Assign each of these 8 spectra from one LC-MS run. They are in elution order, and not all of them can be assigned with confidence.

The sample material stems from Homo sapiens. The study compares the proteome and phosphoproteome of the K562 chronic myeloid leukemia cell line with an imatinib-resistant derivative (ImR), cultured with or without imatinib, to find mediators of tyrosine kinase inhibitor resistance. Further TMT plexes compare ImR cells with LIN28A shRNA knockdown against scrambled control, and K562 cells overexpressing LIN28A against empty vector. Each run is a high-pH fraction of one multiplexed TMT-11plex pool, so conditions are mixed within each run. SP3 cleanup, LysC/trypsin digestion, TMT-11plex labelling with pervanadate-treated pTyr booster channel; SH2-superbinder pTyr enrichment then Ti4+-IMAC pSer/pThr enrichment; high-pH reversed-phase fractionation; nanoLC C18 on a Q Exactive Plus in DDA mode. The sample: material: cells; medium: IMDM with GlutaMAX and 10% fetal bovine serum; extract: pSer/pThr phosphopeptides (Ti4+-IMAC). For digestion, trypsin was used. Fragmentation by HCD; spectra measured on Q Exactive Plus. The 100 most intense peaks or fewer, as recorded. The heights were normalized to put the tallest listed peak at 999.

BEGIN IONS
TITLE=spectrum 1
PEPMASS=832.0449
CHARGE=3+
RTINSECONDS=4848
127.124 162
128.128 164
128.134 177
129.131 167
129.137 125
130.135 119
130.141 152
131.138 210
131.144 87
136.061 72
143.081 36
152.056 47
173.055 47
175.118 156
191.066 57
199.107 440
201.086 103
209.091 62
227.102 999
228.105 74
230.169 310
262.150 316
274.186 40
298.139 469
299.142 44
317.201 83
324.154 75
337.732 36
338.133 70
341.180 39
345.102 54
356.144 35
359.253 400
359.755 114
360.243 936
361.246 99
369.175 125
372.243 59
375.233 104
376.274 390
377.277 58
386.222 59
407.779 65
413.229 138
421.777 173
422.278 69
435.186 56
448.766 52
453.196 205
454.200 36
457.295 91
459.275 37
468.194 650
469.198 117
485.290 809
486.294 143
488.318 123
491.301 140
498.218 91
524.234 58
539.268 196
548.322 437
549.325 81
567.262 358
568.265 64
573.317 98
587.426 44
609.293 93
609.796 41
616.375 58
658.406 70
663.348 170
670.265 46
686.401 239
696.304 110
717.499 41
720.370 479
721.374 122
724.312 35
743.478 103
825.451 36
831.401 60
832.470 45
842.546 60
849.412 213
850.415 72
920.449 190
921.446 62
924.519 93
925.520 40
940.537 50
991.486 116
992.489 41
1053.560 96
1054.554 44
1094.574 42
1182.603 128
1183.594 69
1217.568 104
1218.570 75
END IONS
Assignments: tag reporter at 127.124 | tag reporter at 128.128 | tag reporter at 128.134 | tag reporter at 129.131 | tag reporter at 129.137 | tag reporter at 130.135 | tag reporter at 130.141 | tag reporter at 131.138 | tag reporter at 131.144 | whole tag at 230.169 | internal-PEA at 298.139 | internal-PEA isotope at 299.142 | b1 at 317.201 | internal-PEP at 324.154 | internal-EEP-H2O at 338.133 | internal-GDGD at 345.102 | internal-EEP at 356.144 | internal-PEAA at 369.175 | y1 at 376.274 | y1 isotope at 377.277 | internal-EPEP at 453.196 | internal-EPEP isotope at 454.200 | b2 at 468.194 | b2 isotope at 469.198 | y2 at 491.301 | internal-PEAAE at 498.218 | internal-PEPEA at 524.234 | a3 at 539.268 | y3 at 548.322 | y3 isotope at 549.325 | b3 at 567.262 | b3 isotope at 568.265 | y10^2 at 609.293 | y10^2 isotope at 609.796 | y4 at 663.348 | b4 at 696.304 | y5 at 720.370 | y5 isotope at 721.374 | y6 at 849.412 | y6 isotope at 850.415 | y7 at 920.449 | y7 isotope at 921.446 | y8 at 991.486 | y8 isotope at 992.489
Best hit: [+229.1629]-SC[+47.9847]VEEPEPEPEAAEGDGDK[+229.1629] (90%)
Modified residues: a TMT 6/10/11-plex tag on the N-terminus, trioxidation on C2 and a TMT 6/10/11-plex tag on K19
Backbone bonds with an ion: 13 of 18

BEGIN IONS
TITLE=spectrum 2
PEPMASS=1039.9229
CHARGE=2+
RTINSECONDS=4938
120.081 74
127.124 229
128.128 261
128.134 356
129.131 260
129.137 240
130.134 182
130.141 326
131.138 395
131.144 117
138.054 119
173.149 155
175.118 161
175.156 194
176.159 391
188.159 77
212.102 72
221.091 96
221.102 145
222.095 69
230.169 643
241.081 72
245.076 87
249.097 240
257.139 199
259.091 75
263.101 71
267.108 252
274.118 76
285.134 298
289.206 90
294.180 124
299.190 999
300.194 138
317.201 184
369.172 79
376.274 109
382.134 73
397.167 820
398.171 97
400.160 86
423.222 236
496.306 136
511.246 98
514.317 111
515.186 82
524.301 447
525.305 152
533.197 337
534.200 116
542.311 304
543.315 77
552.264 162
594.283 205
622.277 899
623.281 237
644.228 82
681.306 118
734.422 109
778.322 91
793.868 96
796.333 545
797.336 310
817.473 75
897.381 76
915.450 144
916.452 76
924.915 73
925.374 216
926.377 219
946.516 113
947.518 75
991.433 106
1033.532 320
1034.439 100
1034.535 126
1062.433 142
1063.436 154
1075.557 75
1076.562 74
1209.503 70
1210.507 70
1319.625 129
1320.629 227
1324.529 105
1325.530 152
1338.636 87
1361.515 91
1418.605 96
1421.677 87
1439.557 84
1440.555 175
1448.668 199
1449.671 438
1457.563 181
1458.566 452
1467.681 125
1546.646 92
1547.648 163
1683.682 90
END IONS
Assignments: immonium F at 120.081 | tag reporter at 127.124 | tag reporter at 128.128 | tag reporter at 128.134 | tag reporter at 129.131 | tag reporter at 129.137 | tag reporter at 130.134 | tag reporter at 130.141 | tag reporter at 131.138 | tag reporter at 131.144 | whole tag at 230.169 | internal-PPV at 294.180 | a1 at 369.172 | internal-DEH at 382.134 | b1 at 397.167 | b1 isotope at 398.171 | internal-HFD at 400.160 | internal-PPVE at 423.222 | y4-H2O at 515.186 | b3-H3PO4 at 524.301 | b3-H3PO4 isotope at 525.305 | y4 at 533.197 | y4 isotope at 534.200 | internal-PPVEE at 552.264 | a3 at 594.283 | b3 at 622.277 | b3 isotope at 623.281 | y5-H2O at 644.228 | internal-PPVEEE at 681.306 | b6-H3PO4 at 817.473 | b6 at 915.450 | b6 isotope at 916.452 | b7-H3PO4 at 946.516 | b7-H3PO4 isotope at 947.518 | b8-H3PO4 at 1075.557 | b8-H3PO4 isotope at 1076.562 | b10-H3PO4 at 1319.625 | y12-H2O at 1439.557 | b11-H3PO4 at 1448.668 | y12 at 1457.563 | b11 at 1546.646 | b11 isotope at 1547.648
Best hit: [+229.1629]-S[+79.9663]PQPPVEEEDEHFDD (99%)
Modified residues: a TMT 6/10/11-plex tag on the N-terminus and phosphorylation on S1
Backbone bonds with an ion: 4 of 14

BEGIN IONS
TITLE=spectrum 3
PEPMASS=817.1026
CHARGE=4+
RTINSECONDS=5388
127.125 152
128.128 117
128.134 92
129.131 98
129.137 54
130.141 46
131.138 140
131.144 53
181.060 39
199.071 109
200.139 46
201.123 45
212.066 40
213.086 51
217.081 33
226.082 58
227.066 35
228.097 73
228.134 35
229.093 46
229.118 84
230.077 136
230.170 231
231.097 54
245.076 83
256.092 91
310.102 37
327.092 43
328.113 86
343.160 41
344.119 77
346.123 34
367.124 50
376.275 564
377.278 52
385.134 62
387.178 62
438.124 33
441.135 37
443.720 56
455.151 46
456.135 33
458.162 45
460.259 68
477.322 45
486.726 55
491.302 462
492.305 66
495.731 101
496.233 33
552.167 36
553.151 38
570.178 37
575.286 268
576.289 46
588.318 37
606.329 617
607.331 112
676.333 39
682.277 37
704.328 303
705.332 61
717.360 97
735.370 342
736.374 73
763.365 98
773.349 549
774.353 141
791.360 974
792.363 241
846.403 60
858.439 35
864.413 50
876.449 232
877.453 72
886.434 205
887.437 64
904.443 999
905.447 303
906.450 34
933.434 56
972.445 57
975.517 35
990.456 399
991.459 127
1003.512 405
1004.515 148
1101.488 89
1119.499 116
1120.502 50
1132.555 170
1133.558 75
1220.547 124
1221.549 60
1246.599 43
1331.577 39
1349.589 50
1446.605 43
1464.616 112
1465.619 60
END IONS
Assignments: tag reporter at 127.125 | tag reporter at 128.128 | tag reporter at 128.134 | tag reporter at 129.131 | tag reporter at 129.137 | tag reporter at 130.141 | tag reporter at 131.138 | tag reporter at 131.144 | internal-ES-H2O at 199.071 | internal-NI-CO at 200.139 | internal-SL at 201.123 | internal-ET-H2O at 213.086 | internal-ES at 217.081 | internal-ED-H2O at 227.066 | internal-NI at 228.134 | internal-NN at 229.093 | internal-VE at 229.118 | internal-ND at 230.077 | whole tag at 230.170 | internal-ET at 231.097 | internal-ED at 245.076 | internal-DET-H2O at 328.113 | internal-VEN at 343.160 | internal-NND at 344.119 | internal-DET at 346.123 | y1 at 376.275 | y1 isotope at 377.278 | internal-NNDN at 458.162 | b2 at 460.259 | y2 at 491.302 | y2 isotope at 492.305 | y7-H3PO4^2 at 495.731 | y7-H3PO4^2 isotope at 496.233 | b3 at 575.286 | b3 isotope at 576.289 | y3-H2O at 588.318 | y3 at 606.329 | y3 isotope at 607.331 | a4 at 676.333 | b4 at 704.328 | b4 isotope at 705.332 | y4-H2O at 717.360 | y4 at 735.370 | y4 isotope at 736.374 | a5 at 763.365 | b5-H2O at 773.349 | b5-H2O isotope at 774.353 | b5 at 791.360 | b5 isotope at 792.363 | y5-H2O at 846.403 | y5 at 864.413 | a6 at 876.449 | a6 isotope at 877.453 | b6-H2O at 886.434 | b6-H2O isotope at 887.437 | b6 at 904.443 | b6 isotope at 905.447 | b6 2nd isotope at 906.450 | y6-H3PO4 at 933.434 | a7 at 975.517 | y7-H3PO4 at 990.456 | y7-H3PO4 isotope at 991.459 | b7 at 1003.512 | b7 isotope at 1004.515 | y8-H3PO4 at 1119.499 | y8-H3PO4 isotope at 1120.502 | b8 at 1132.555 | b8 isotope at 1133.558 | y9-H3PO4 at 1220.547 | y9-H3PO4 isotope at 1221.549 | b9 at 1246.599 | y10-H3PO4 at 1349.589 | y11-H3PO4 at 1464.616 | y11-H3PO4 isotope at 1465.619
Best hit: [+229.1629]-TEDESLVENNDNIDETEGS[+79.9663]EEDDK[+229.1629] with an M+1 precursor (99%)
Modified residues: a TMT 6/10/11-plex tag on the N-terminus, phosphorylation on S19 and a TMT 6/10/11-plex tag on K24
Backbone bonds with an ion: 13 of 23

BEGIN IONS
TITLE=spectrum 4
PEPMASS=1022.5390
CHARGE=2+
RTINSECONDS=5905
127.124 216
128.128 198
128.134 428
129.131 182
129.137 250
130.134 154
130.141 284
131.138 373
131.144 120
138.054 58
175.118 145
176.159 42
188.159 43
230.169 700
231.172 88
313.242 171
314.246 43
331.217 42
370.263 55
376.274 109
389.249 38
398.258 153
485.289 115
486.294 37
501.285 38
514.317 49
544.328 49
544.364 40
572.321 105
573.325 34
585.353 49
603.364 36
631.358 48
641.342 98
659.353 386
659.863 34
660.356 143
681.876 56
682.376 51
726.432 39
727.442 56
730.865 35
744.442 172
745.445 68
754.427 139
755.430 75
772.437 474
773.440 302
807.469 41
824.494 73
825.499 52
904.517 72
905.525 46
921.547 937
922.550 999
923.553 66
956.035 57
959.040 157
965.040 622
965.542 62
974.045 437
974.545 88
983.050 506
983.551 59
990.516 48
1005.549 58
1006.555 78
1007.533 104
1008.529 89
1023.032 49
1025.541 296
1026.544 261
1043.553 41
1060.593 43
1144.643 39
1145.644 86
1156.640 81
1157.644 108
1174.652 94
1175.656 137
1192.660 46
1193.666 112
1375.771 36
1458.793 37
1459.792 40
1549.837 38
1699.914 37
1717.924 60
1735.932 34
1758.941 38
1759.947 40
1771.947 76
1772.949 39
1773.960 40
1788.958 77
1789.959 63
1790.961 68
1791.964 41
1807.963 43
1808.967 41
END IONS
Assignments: tag reporter at 127.124 | tag reporter at 128.128 | tag reporter at 128.134 | tag reporter at 129.131 | tag reporter at 129.137 | tag reporter at 130.134 | tag reporter at 130.141 | tag reporter at 131.138 | tag reporter at 131.144 | y1 at 175.118 | whole tag at 230.169 | whole tag isotope at 231.172 | a2 at 370.263 | y3 at 389.249 | b2 at 398.258 | b3 at 485.289 | b3 isotope at 486.294 | a4 at 544.328 | b4 at 572.321 | b4 isotope at 573.325 | a5 at 631.358 | b5-H2O at 641.342 | b5 at 659.353 | b5 isotope at 660.356 | y6 at 727.442 | a6 at 744.442 | a6 isotope at 745.445 | b6-H2O at 754.427 | b6-H2O isotope at 755.430 | b6 at 772.437 | b6 isotope at 773.440 | y7-NH3 at 807.469 | y7 at 824.494 | y7 isotope at 825.499 | y8-NH3 at 904.517 | y8-NH3 isotope at 905.525 | y8 at 921.547 | y8 isotope at 922.550 | y8 2nd isotope at 923.553 | b9-H3PO4 at 1025.541 | b9-H3PO4 isotope at 1026.544 | y11-H3PO4 at 1174.652 | y11-H3PO4 isotope at 1175.656
Best hit: [+229.1629]-PASSSLPSS[+79.9663]PPPQLLTR (98%)
Modified residues: a TMT 6/10/11-plex tag on the N-terminus and phosphorylation on S9
Backbone bonds with an ion: 10 of 16

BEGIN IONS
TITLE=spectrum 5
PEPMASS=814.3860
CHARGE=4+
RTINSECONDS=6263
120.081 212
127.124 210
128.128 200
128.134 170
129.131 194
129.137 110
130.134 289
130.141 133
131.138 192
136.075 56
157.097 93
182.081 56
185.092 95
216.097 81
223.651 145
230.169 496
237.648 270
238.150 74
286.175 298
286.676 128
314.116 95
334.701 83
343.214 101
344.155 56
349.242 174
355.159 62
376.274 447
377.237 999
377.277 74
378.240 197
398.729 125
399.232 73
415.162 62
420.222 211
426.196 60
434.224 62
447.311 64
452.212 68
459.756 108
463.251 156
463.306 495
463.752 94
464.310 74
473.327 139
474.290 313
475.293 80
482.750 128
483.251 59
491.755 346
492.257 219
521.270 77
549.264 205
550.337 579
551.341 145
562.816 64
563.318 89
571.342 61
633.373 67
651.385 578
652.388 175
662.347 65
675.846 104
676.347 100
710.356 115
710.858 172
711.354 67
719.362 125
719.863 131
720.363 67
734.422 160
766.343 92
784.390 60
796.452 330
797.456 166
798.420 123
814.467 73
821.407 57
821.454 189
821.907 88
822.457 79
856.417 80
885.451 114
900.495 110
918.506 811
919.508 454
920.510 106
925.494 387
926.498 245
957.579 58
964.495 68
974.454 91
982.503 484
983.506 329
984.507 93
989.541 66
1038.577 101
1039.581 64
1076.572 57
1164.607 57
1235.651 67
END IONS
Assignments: immonium F at 120.081 | tag reporter at 127.124 | tag reporter at 128.128 | tag reporter at 128.134 | tag reporter at 129.131 | tag reporter at 129.137 | tag reporter at 130.134 | tag reporter at 130.141 | tag reporter at 131.138 | internal-PS-CO at 157.097 | internal-PS at 185.092 | internal-SQ at 216.097 | whole tag at 230.169 | internal-GSQA at 344.155 | a1 at 349.242 | internal-PQE at 355.159 | y1 at 376.274 | b1 at 377.237 | y1 isotope at 377.277 | b1 isotope at 378.240 | internal-PPPQ at 420.222 | y6-H2O^2 at 434.224 | internal-PPQE at 452.212 | y7-CH4SO^2 at 459.756 | y2 at 463.306 | y2 isotope at 464.310 | b2 at 474.290 | b2 isotope at 475.293 | y7-H2O^2 at 482.750 | y7-H2O^2 isotope at 483.251 | y7^2 at 491.755 | y7^2 isotope at 492.257 | internal-PPPQE at 549.264 | y3 at 550.337 | y3 isotope at 551.341 | b3 at 571.342 | y4-H2O at 633.373 | y4 at 651.385 | y4 isotope at 652.388 | internal-PPPQEL at 662.347 | y5-CH4SO at 734.422 | b5 at 796.452 | b5 isotope at 797.456 | y5 at 798.420 | y6-CH4SO at 821.454 | y6-CH4SO isotope at 822.457 | y6 at 885.451 | y7-CH4SO at 918.506 | y7-CH4SO isotope at 919.508 | y7-CH4SO 2nd isotope at 920.510 | b6 at 925.494 | b6 isotope at 926.498 | y7-H2O at 964.495 | y7 at 982.503 | y7 isotope at 983.506 | y7 2nd isotope at 984.507 | y8-CH4SO at 989.541 | b7 at 1038.577 | b7 isotope at 1039.581 | y9-CH4SO at 1076.572 | b9-H3PO4 at 1235.651
Best hit: [+229.1629]-FPPPQELS[+79.9663]QDSFGSQASSAPSM[+15.9949]TSSK[+229.1629] with an M+2 precursor (95%)
Modified residues: a TMT 6/10/11-plex tag on the N-terminus, phosphorylation on S8, oxidation on M22 and a TMT 6/10/11-plex tag on K26
Backbone bonds with an ion: 13 of 25

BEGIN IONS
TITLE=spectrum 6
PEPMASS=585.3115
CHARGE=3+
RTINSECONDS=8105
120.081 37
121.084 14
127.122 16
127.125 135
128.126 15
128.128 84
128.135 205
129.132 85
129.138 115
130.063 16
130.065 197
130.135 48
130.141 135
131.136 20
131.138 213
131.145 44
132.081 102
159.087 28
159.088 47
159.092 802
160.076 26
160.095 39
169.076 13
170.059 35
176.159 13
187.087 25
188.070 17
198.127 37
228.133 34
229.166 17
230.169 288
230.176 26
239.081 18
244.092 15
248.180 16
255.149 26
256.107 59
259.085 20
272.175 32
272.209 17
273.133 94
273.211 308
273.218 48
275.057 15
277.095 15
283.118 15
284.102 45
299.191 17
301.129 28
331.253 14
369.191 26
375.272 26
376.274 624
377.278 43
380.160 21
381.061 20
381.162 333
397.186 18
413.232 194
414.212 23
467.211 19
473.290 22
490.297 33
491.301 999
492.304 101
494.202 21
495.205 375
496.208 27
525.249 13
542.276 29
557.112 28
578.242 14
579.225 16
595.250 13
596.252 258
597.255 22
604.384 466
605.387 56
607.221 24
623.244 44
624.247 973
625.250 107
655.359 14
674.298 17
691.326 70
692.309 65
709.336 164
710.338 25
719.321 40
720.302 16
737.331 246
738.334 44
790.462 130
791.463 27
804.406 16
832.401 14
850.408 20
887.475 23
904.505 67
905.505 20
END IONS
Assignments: tag reporter at 127.122 | tag reporter at 127.125 | tag reporter at 128.126 | tag reporter at 128.128 | tag reporter at 128.135 | tag reporter at 129.132 | tag reporter at 129.138 | tag reporter at 130.135 | tag reporter at 130.141 | tag reporter at 131.136 | tag reporter at 131.138 | tag reporter at 131.145 | immonium W at 159.092 | immonium W isotope at 160.095 | internal-IN at 228.133 | whole tag at 230.169 | internal-NE at 244.092 | internal-NW-CO at 273.133 | internal-NW at 301.129 | y1 at 376.274 | y1 isotope at 377.278 | b1 at 381.162 | internal-INW at 414.212 | a2 at 467.211 | y2-H2O at 473.290 | y2 at 491.301 | y2 isotope at 492.304 | b2 at 495.205 | b2 isotope at 496.208 | a3 at 596.252 | a3 isotope at 597.255 | y3 at 604.384 | y3 isotope at 605.387 | b3-NH3 at 607.221 | b3 at 624.247 | b3 isotope at 625.250 | a4 at 709.336 | a4 isotope at 710.338 | b4-H2O at 719.321 | b4-NH3 at 720.302 | b4 at 737.331 | b4 isotope at 738.334 | y4 at 790.462 | y4 isotope at 791.463 | b5-H2O at 832.401 | b5 at 850.408 | y5-NH3 at 887.475 | y5 at 904.505 | y5 isotope at 905.505
Best hit: [+229.1629]-C[+47.9847]NEIINWLDK[+229.1629] (90%)
Modified residues: a TMT 6/10/11-plex tag on the N-terminus, trioxidation on C1 and a TMT 6/10/11-plex tag on K10
Backbone bonds with an ion: 9 of 9

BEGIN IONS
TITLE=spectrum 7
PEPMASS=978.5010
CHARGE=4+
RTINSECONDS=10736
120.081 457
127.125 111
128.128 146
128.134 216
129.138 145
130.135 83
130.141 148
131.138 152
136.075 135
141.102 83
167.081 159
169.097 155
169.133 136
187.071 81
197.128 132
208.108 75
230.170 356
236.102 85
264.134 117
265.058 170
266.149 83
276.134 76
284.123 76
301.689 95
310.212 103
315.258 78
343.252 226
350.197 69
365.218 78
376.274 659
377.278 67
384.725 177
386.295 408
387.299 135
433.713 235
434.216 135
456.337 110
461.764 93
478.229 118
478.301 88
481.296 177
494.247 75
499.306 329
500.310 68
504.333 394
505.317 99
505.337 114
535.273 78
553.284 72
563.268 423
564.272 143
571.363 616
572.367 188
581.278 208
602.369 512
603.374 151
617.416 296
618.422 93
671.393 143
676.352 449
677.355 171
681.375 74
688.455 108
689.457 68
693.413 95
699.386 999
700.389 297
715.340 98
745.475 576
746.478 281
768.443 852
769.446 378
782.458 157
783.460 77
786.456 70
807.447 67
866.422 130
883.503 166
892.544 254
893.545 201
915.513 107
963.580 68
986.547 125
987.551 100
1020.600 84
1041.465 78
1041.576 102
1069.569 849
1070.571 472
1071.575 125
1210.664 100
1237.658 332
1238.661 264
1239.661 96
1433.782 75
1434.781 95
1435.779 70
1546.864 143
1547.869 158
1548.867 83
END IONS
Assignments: immonium F at 120.081 | tag reporter at 127.125 | tag reporter at 128.128 | tag reporter at 128.134 | tag reporter at 129.138 | tag reporter at 130.135 | tag reporter at 130.141 | tag reporter at 131.138 | internal-PA-CO at 141.102 | internal-PA at 169.097 | internal-PV-CO at 169.133 | internal-GE at 187.071 | internal-PV at 197.128 | whole tag at 230.170 | internal-S[+79.9663]P at 265.058 | internal-PAP at 266.149 | internal-GEP at 284.123 | y3^2 at 301.689 | internal-PVL at 310.212 | a1 at 315.258 | b1 at 343.252 | internal-PAPV at 365.218 | y1 at 376.274 | y1 isotope at 377.278 | y5-H3PO4^2 at 384.725 | y5^2 at 433.713 | y5^2 isotope at 434.216 | b2 at 456.337 | internal-PPPAD at 478.229 | internal-PAPVL at 478.301 | y2 at 505.317 | b3 at 571.363 | b3 isotope at 572.367 | y3 at 602.369 | y3 isotope at 603.374 | y4-H3PO4 at 671.393 | y5-H3PO4 at 768.443 | y5-H3PO4 isotope at 769.446 | b5 at 782.458 | b5 isotope at 783.460 | y5 at 866.422 | b6 at 883.503 | y6-H3PO4 at 915.513 | y7-H3PO4 at 986.547 | y7-H3PO4 isotope at 987.551 | a8 at 1041.576 | b8 at 1069.569 | b8 isotope at 1070.571 | b8 2nd isotope at 1071.575 | b10 at 1237.658 | b10 isotope at 1238.661 | b10 2nd isotope at 1239.661 | b12 at 1433.782 | y11-H3PO4 at 1434.781 | y11-H3PO4 isotope at 1435.779 | b13 at 1546.864 | b13 isotope at 1547.869 | b13 2nd isotope at 1548.867
Best hit: [+229.1629]-ILDPNTGEPAPVLSS[+79.9663]PPPADVSTFLAFPS[+79.9663]PEK[+229.1629] with an M+2 precursor (75%) or [+229.1629]-ILDPNTGEPAPVLS[+79.9663]SPPPADVSTFLAFPS[+79.9663]PEK[+229.1629] with an M+2 precursor (10%)
Too few site-determining ions to place the modification firmly.

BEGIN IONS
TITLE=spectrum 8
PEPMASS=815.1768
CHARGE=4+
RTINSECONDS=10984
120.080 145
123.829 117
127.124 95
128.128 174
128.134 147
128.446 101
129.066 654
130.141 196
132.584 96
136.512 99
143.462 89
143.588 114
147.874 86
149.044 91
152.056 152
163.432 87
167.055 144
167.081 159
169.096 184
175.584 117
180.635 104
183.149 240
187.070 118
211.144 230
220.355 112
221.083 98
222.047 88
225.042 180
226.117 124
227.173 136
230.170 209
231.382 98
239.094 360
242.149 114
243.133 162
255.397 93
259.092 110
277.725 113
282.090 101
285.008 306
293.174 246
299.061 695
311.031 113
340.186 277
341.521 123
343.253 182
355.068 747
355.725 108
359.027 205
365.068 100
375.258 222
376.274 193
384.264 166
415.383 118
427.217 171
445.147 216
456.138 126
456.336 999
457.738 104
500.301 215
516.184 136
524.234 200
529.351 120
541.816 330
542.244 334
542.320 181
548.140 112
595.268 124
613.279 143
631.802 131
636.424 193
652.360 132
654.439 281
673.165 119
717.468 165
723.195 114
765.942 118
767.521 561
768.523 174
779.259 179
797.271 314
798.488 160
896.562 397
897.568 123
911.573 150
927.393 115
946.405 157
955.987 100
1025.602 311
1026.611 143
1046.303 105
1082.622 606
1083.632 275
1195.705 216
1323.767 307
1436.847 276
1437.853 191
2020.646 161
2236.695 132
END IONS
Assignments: tag reporter at 127.124 | tag reporter at 128.128 | tag reporter at 128.134 | tag reporter at 130.141 | whole tag at 230.170 | internal-PLE at 340.186 | b1 at 343.253 | internal-PLES at 427.217 | b2 at 456.336 | internal-PLESD at 542.244 | internal-PLESDA at 613.279 | b4-H2O at 636.424 | b4 at 654.439 | b5 at 767.521 | b5 isotope at 768.523 | b6 at 896.562 | b6 isotope at 897.568 | b7 at 1025.602 | b7 isotope at 1026.611 | b8 at 1082.622 | b8 isotope at 1083.632 | b9 at 1195.705 | b10 at 1323.767 | b11 at 1436.847 | b11 isotope at 1437.853
Best hit: [+229.1629]-IIPTLEEGLQLPS[+79.9663]PTATSQLPLESDAVE (45%) or [+229.1629]-IIPTLEEGLQLPSPTATSQLPLES[+79.9663]DAVE (25%) or [+229.1629]-IIPTLEEGLQLPSPTATS[+79.9663]QLPLESDAVE (10%)
Too few site-determining ions to place the modification firmly.